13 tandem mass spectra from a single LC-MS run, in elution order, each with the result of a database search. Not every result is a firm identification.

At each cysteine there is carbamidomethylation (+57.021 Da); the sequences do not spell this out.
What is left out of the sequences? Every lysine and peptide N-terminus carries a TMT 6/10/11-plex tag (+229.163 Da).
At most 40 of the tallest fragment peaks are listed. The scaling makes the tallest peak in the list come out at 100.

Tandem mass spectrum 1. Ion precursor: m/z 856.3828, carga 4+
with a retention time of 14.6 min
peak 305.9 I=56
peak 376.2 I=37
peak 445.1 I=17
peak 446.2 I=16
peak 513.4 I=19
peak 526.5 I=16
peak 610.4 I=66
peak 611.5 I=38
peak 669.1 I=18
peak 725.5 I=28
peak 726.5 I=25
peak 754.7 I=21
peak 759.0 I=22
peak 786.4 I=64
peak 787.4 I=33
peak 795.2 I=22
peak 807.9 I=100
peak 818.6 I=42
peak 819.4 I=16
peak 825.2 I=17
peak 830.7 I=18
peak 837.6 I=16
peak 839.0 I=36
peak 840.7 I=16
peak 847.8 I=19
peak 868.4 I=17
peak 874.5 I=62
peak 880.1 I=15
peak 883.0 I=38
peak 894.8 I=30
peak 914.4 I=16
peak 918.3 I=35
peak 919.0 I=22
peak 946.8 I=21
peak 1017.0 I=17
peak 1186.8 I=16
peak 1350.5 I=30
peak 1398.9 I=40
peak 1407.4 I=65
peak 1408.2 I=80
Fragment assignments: y3++ = 305.9; y1 = 376.2; y2 = 513.4; b8++ = 526.5; y3 = 610.4; b13++ = 669.1; y4 = 725.5; b16++ = 754.7; b6 = 786.4; b6 13C = 787.4; y14++ = 795.2; b18++ = 818.6; y15++ = 830.7; y29+++ = 880.1; y17++ = 894.8; b7 = 914.4; y30+++ or b21++ = 918.3; b22++ = 946.8; y27++ = 1186.8; b32++ = 1407.4
Possible peptides:
1. TDN(-nh3)AGDQHGGGGGGGGGAGAAGGGGGGENYDDPHK: outside chance, 35%
Observed mass: 3421.502 Da

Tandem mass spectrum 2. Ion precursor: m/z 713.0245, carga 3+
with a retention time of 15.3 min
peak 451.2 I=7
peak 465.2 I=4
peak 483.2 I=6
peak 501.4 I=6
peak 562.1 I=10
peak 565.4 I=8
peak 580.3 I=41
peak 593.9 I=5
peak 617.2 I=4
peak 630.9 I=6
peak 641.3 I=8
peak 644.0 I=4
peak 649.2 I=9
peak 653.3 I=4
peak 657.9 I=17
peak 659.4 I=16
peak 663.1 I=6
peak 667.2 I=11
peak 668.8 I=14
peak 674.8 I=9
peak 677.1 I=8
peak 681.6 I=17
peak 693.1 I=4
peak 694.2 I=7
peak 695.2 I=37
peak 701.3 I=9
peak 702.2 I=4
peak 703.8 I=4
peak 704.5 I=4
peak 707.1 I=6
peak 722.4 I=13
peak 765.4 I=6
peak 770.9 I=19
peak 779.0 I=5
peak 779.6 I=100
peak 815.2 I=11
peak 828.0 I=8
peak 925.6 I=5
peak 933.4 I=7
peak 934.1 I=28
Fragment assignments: y4-H2O = 465.2; y4 = 483.2; b5++ = 501.4; b6++ = 565.4; y5 = 580.3; b7++ = 593.9; b8-H2O++ = 649.2; b8++ = 657.9; y6 = 694.2; b9++ = 722.4; b10++ = 779.6; b11++ = 828.0; b13++ = 934.1
Possible peptides:
1. KVGEEQGQENPPDHD: secure, 99%
PTMs: only the fixed ones; Matched intensity: 51%; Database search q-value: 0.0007; Observed mass: 2136.052 Da; Peptide ends: one end was not made by the enzyme; Order not shown by the fragments: K1-E5, P12-D13, H14-D15

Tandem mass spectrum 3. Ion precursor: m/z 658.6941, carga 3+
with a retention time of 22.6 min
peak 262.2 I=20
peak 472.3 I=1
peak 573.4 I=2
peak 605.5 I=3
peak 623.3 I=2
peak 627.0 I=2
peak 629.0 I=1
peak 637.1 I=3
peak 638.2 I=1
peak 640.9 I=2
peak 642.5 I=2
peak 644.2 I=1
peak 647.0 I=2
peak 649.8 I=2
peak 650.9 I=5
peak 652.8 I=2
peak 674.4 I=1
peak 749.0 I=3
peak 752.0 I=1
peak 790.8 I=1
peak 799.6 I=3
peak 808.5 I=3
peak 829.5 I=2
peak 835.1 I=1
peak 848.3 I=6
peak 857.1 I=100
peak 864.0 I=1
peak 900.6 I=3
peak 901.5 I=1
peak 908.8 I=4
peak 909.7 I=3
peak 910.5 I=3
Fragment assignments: y2 = 262.2; y8++ = 573.4; b7++ = 650.9; y6 = 674.4; b9++ = 749.0; b10++ = 799.6; b5 = 829.5; b11++ = 857.1; b12++ = 900.6
Possible peptides:
1. LENNENKPVTN(deam)SR: secure, 99%
PTMs: deamidation on N11; Matched intensity: 74%; Observed mass: 1973.060 Da; Order not shown by the fragments: L1-E5, N6-K7, P8-V9

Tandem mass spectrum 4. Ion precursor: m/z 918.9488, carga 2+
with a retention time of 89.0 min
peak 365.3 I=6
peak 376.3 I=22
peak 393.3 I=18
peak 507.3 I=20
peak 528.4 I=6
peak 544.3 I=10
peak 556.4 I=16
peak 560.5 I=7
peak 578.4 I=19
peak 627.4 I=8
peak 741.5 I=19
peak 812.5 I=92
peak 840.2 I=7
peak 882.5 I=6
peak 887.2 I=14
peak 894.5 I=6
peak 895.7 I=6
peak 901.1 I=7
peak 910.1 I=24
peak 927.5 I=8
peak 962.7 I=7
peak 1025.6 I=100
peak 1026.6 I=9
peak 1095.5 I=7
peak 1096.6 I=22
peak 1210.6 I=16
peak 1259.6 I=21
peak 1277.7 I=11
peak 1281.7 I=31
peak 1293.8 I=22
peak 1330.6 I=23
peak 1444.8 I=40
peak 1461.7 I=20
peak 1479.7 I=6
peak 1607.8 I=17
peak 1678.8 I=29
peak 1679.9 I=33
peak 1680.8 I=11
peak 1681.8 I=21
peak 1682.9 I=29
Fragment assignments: a1 = 365.3; y1 = 376.3; b1 = 393.3; y2 = 507.3; a2 = 528.4; b2 = 556.4; y3-H2O = 560.5; y3 = 578.4; b3 = 627.4; y4 = 741.5; y5 = 812.5; a6 = 882.5; p-H2O++ = 910.1; y6 = 927.5; b7 = 1025.6; b7 13C = 1026.6; y8-H2O = 1095.5; b8 = 1096.6; y9 = 1210.6; b9 = 1259.6; y10 = 1281.7; b10 = 1330.6; y11 = 1444.8; b11 = 1461.7
Possible peptides:
1. YYAD(-h2o)GEDAYAMK: uncertain, 45%
2. YYADGE(-h2o)DAYAMK: uncertain, 40%
Positional isomers that this scan does not fully resolve.
Observed mass: 1835.883 Da

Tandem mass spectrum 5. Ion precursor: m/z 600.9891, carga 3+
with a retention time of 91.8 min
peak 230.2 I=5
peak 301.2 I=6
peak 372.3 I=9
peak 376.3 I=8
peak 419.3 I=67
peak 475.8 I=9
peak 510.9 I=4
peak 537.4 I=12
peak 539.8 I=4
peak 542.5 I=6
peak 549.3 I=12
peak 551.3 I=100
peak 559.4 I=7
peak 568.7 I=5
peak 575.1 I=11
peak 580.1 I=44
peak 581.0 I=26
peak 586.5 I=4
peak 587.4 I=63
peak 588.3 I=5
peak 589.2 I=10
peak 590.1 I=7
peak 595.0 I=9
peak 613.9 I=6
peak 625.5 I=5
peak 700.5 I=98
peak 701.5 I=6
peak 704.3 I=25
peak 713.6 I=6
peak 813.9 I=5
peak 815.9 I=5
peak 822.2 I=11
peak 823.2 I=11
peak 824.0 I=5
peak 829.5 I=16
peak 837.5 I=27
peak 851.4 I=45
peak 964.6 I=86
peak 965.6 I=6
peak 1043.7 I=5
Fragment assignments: y1 = 376.3; y5++ = 419.3; y6++ = 475.8; b7-H2O++ = 542.5; y7++ = 549.3; b7++ = 551.3; y3 = 587.4; y3 13C = 588.3; p-H2O+++ = 595.0; y8++ = 613.9; y4 = 700.5; y4 13C = 701.5; b4 = 704.3; b10++ = 713.6; y5 = 837.5; b5 = 851.4; b6 = 964.6; b6 13C = 965.6
Possible peptides:
1. SEEEFIHINN(-nh3)K: outside chance, 35%
2. SEEEFIHIN(-nh3)NK: outside chance, 35%
Positional isomers that this scan does not fully resolve.
Observed mass: 1799.945 Da

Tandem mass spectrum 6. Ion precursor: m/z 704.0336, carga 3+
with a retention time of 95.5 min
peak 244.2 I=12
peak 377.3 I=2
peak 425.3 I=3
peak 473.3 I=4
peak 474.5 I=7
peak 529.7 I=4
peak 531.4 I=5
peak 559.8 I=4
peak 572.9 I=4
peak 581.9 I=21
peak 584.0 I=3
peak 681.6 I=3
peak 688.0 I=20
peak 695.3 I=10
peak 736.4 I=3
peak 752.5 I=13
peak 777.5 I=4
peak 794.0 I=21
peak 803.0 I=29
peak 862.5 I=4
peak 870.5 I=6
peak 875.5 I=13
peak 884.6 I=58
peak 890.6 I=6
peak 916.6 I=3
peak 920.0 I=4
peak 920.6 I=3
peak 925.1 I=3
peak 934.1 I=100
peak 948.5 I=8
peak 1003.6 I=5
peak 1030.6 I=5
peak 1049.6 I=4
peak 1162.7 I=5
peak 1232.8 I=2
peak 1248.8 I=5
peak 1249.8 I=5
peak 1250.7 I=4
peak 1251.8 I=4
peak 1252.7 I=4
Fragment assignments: no assignments
Possible peptides: not identified
Observed mass: 2109.079 Da

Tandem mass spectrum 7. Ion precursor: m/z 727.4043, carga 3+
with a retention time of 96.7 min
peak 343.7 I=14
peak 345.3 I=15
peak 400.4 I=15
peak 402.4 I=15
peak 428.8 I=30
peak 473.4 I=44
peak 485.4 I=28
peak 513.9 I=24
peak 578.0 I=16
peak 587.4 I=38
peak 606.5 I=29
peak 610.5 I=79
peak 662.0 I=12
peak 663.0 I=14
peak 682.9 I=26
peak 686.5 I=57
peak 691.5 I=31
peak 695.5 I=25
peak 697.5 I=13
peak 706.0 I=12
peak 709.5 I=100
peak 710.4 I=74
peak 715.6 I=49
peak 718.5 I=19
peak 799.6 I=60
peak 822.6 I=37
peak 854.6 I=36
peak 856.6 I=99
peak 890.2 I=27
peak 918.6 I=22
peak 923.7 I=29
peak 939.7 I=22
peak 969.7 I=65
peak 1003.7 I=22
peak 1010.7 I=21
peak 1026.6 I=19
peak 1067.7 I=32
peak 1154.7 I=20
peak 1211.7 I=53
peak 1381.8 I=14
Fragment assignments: b1 = 345.3; b5++ = 400.4; y3 = 402.4; b6++ = 428.8; y4 = 473.4; b7++ = 485.4; b8++ = 513.9; y11++ = 578.0; b3 = 587.4; y12++ = 606.5; y5 = 610.5; y13++ = 663.0; b4 = 686.5; y14++ or y6-H2O = 691.5; y6 = 709.5; b5 = 799.6; y7 = 822.6; b15++ = 854.6; b6 = 856.6; b16++ = 890.2; y18++ = 918.6; y8 = 923.7; b17++ = 939.7; b7 = 969.7; b18++ = 1003.7; y9 = 1010.7; b8 = 1026.6; y10 = 1067.7; y11 = 1154.7; y12 = 1211.7; y14 = 1381.8
Possible peptides:
1. N(deam)NQVLGIGSGSTIVHAVQR: favoured, 75%
2. NN(deam)QVLGIGSGSTIVHAVQR: outside chance, 15%
3. NNQ(deam)VLGIGSGSTIVHAVQR: outside chance, 5%
Positional isomers that this scan does not fully resolve.
Observed mass: 2179.191 Da

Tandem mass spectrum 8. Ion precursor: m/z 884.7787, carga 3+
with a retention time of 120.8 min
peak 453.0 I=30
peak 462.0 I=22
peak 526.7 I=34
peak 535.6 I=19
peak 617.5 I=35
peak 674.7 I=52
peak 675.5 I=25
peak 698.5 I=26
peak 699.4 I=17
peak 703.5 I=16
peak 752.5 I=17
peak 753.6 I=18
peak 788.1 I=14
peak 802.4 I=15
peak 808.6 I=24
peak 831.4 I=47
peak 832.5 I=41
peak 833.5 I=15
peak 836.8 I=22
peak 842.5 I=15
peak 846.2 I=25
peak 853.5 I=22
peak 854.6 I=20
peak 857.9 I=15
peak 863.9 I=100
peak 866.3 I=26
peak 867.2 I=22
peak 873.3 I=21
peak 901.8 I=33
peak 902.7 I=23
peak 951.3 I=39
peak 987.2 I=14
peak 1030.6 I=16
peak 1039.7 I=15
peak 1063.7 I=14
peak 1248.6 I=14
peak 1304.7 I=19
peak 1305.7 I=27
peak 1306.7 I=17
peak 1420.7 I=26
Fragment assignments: y7++ = 462.0; y5 = 752.5; b6 = 802.4; b13++ = 808.6; b14++ = 866.3; b15++ = 901.8; b16++ = 951.3; b8 = 1030.6; b10 = 1248.6
Possible peptides:
1. VTGEADVEFATHEDAVAAM(ox)SK: outside chance, 35%
Observed mass: 2651.314 Da

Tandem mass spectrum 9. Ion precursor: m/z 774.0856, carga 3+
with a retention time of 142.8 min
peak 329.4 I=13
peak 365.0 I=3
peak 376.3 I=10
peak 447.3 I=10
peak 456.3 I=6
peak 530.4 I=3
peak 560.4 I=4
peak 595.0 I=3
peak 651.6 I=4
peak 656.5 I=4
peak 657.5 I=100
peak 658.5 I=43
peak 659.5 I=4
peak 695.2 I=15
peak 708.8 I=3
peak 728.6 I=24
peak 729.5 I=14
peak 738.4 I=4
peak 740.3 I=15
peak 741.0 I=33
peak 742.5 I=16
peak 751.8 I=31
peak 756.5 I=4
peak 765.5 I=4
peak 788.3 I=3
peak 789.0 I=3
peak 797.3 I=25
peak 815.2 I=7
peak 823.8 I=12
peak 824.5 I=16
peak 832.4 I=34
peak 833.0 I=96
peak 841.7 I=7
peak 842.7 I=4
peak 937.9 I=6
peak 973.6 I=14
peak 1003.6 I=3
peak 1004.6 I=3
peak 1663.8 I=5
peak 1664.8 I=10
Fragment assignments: y4++ = 329.4; y5++ = 365.0; y1 = 376.3; y2 = 447.3; b2 = 456.3; y3 = 560.4; y4 = 657.5; y4 13C = 658.5; y5 = 728.6; y5 13C = 729.5; b5-H2O = 738.4; b11++ = 740.3; b5 = 756.5; b12++ = 797.3; y6-NH3 = 824.5; b13++ = 832.4; y6 = 841.7; y6 13C = 842.7; b7 = 1003.6; b13 = 1663.8
Possible peptides:
1. IIS(fo)NASCTTNCLAPLAK: probable, 85%
PTMs: formylation on S3; Matched intensity: 56%; Observed mass: 2319.235 Da; Order not shown by the fragments: I1-I2, S3-A5, S6-C7, T8-C11

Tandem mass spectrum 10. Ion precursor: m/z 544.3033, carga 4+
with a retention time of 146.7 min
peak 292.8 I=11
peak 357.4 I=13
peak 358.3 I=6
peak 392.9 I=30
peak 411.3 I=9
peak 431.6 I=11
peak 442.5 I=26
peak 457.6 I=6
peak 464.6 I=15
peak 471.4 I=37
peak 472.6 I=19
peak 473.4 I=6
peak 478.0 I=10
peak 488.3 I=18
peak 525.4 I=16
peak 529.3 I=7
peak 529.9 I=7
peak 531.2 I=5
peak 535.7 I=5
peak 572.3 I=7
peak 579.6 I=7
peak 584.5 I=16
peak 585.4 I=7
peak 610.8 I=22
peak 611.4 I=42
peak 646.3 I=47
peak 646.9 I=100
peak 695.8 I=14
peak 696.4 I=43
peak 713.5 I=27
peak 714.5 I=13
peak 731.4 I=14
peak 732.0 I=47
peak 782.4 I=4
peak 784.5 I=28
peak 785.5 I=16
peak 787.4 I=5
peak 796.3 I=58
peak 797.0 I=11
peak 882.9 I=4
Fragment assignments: b4++ = 357.4; b5++ = 392.9; y3 = 411.3; y11+++ = 431.6; b6++ = 442.5; y12+++ or y8-NH3++ = 464.6; b2 = 471.4; b7++ = 478.0; y13+++ = 488.3; y9++ = 529.3; y14+++ = 531.2; b3 = 584.5; b3 13C = 585.4; y10++ = 610.8; y11++ = 646.3; y12++ = 695.8; b4 = 713.5; b4 13C = 714.5; y13++ = 731.4; b5 = 784.5; b5 13C = 785.5; y14++ = 796.3; b14++ = 882.9
Possible peptides:
1. QILEAVAYLHEN(-nh3)GIVHR: favoured, 65%
Observed mass: 2173.184 Da

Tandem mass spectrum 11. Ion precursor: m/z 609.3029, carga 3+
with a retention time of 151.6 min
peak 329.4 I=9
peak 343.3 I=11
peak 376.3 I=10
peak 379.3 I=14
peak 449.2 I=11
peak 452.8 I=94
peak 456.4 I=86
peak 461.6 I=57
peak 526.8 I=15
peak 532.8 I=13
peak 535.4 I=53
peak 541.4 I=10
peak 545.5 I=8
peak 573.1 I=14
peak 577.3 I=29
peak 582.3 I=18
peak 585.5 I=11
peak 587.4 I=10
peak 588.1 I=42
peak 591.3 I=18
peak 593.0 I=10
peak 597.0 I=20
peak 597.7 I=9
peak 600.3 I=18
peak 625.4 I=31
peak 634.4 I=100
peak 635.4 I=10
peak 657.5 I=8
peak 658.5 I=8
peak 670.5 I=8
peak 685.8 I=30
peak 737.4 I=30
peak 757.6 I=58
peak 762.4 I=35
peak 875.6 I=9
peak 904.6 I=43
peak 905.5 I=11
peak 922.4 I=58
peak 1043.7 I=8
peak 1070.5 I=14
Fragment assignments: b1 = 343.3; b5++ = 379.3; b6++ or y8-H2O++ = 452.8; b2 = 456.4; y8++ = 461.6; b7++ = 532.8; y9++ = 535.4; y5 = 577.3; b8-H2O++ = 588.1; b8++ = 597.0; b9++ = 625.4; y6 = 634.4; y6 13C = 635.4; y12++ = 685.8; b5 = 757.6; y7 = 762.4; b6 = 904.6; b6 13C = 905.5; y8 = 922.4
Possible peptides:
1. IIPGFM(ox)CQGGD(-h2o)FTR: uncertain, 55%
2. IIPGFM(ox)CQGGDFT(-h2o)R: outside chance, 30%
Positional isomers that this scan does not fully resolve.
Observed mass: 1824.887 Da

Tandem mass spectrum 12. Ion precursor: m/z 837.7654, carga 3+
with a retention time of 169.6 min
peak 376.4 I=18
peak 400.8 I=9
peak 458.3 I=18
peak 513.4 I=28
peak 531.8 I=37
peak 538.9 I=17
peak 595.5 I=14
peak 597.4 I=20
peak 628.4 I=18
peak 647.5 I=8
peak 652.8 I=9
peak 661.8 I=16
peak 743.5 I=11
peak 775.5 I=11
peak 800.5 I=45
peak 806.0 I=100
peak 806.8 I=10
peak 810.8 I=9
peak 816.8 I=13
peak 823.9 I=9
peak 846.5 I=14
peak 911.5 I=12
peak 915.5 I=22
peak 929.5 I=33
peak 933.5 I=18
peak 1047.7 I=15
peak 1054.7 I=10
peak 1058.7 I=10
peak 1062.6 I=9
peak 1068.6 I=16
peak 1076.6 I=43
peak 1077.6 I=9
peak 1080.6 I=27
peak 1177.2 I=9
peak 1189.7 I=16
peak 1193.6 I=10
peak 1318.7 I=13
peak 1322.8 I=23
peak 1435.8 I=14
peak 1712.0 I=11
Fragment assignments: y1 = 376.4; y5++ = 400.8; y2 = 513.4; b9-H2O++ = 531.8; y7++ = 538.9; y8++ = 595.5; b10++ = 597.4; y3 = 628.4; b5 = 647.5; b11-H2O++ = 652.8; b11++ = 661.8; y4 = 743.5; b6 = 775.5; y5 = 800.5; b7 = 846.5; y6-H2O = 911.5; b8-H2O = 915.5; y6 = 929.5; b8 = 933.5; y17++ or b9-H2O = 1062.6; b18++ = 1068.6; y7 = 1076.6; y7 13C = 1077.6; b9 = 1080.6; y8 = 1189.7; b10 = 1193.6; y9 = 1318.7; b11 = 1322.8; b12 = 1435.8; b14 = 1712.0
Possible peptides:
1. GTTGTQASFLQ(deam)LFEGDDHK: secure, 99%
PTMs: deamidation on Q11; Matched intensity: 73%; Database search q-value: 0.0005; Observed mass: 2510.274 Da; Order not shown by the fragments: G1-T5

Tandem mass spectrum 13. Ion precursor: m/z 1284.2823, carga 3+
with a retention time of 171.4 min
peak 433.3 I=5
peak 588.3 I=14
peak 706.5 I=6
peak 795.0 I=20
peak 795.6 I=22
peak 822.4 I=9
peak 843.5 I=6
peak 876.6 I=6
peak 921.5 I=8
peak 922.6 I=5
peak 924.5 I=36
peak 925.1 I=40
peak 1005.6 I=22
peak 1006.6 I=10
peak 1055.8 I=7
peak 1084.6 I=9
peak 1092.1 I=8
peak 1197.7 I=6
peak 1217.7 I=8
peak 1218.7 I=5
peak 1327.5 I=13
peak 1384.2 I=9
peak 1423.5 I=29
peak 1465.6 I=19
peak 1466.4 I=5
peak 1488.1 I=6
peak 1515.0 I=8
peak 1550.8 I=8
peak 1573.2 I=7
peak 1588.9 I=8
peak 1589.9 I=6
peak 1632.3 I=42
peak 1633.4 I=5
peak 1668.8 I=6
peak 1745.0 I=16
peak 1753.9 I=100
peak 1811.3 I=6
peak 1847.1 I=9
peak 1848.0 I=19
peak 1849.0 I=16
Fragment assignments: y2 = 433.3; b4 = 588.3; y4 = 706.5; y13++ = 795.0; b6 = 822.4; y6 = 876.6; b7 = 921.5; b7 13C = 922.6; y16++ = 924.5; y7 = 1005.6; y7 13C = 1006.6; y18++ = 1055.8; b8 = 1084.6; b9 = 1197.7; y9 = 1217.7; y9 13C = 1218.7; y23++ = 1327.5; y24++ = 1384.2; b25++ = 1423.5; y25++ = 1465.6; y26++ = 1515.0; y13 = 1588.9; y13 13C = 1589.9; y16 = 1848.0; y16 13C = 1849.0
Possible peptides:
1. N(deam)GADYAVYINTAQEFDGSDSGARPDEAVSWGK with an M+1 precursor: probable, 90%
PTMs: deamidation on N1; Matched intensity: 51%; Observed mass: 3849.825 Da (M+1 peak); Order not shown by the fragments: N1-D4, Y5-A6, N10-E14, F15-D16, G17-D19, S20-R23, P24-D25, A27-V28, S29-W30, G31-K32

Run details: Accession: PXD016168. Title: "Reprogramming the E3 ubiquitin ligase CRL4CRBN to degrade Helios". The material is from Homo sapiens. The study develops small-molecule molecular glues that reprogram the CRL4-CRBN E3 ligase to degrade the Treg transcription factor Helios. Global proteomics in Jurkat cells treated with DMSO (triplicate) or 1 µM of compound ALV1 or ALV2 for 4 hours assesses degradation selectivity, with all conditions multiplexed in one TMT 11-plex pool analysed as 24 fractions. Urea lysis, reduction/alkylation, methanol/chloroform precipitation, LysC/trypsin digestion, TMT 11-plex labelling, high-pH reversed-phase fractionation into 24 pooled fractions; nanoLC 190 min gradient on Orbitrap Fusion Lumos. Recorded for this sample: run type: fraction series; strain: Jurkat; material: cells; health: T-cell acute lymphoblastic leukemia cell line; time: 4 hours; tmt channels: vehicle (DMSO) x3, ALV1 1 µM, ALV2 1 µM; fraction: 15. Proteolytic enzyme: trypsin. Data were collected with CID fragmentation on Orbitrap Fusion Lumos. Fragments were measured at unit resolution, so match them within 0.5 m/z.